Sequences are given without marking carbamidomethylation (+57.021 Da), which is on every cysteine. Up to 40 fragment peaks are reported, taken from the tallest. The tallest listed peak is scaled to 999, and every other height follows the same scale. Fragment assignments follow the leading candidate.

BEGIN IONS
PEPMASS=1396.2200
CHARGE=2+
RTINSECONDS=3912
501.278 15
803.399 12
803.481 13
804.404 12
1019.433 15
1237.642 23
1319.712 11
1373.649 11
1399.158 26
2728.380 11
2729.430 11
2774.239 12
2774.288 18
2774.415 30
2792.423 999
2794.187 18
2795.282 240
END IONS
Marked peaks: 1237.64 = y24++, 803.48 = y7, 1319.71 = y12
Peptide candidates:
1. IGM[+15.9949]GTSSPEPSAILDLTSTNLGFLTPR - about even, 60%

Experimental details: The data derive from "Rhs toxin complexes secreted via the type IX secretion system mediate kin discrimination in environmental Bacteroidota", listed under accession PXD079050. Species sampled: Chryseobacterium nematophagum. Sample conditions: material: culture supernatant (secreted proteins); genotype: wild type; time: overnight culture; extract: TCA precipitation. Enzyme: trypsin. These spectra were measured on timsTOF HT.